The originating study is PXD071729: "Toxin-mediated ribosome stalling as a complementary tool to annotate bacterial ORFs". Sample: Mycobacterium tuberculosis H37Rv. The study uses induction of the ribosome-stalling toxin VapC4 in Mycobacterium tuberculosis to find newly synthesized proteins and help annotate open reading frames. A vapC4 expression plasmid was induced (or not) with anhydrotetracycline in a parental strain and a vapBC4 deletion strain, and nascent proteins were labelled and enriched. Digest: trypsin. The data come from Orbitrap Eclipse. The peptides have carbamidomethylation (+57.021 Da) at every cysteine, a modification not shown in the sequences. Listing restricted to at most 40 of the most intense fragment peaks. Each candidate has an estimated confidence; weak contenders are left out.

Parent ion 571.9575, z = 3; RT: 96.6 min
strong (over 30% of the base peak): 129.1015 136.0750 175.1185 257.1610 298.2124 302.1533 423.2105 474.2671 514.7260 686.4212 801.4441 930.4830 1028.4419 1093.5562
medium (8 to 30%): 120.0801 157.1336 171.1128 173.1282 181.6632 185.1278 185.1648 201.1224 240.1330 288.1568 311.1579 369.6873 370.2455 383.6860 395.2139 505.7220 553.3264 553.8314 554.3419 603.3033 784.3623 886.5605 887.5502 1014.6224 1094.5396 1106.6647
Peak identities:
| m/z | ion |
|---|---|
| 423.2105 | b3 |
| 175.1185 | y1 |
| 474.2671 | y4 |
| 514.7260 | b8^2 |
| 1028.4419 | b8 |
| 302.1533 | b5-18^2 |
| 1093.5562 | y9 |
| 801.4441 | y7 |
| 686.4212 | y6 |
| 930.4830 | y8 |
| 136.0750 | Imm-Y |
| 395.2139 | a3 |
| 311.1579 | b5^2 |
| 505.7220 | b8-18^2 |
| 603.3033 | b5-18 |
| 383.6860 | b6-18^2 |
| 171.1128 | GL internal |
| 784.3623 | b6 |
Rank 1: REHPTYEDIVGLER
Confidence: near certain
Chemical formula: C74H116N22O25
Monoisotopic mass: 1712.8482 Da
Precursor mass error: +1.4 ppm
Bond coverage: 7 of 13
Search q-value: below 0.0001
Protein's organism: Mycobacterium tuberculosis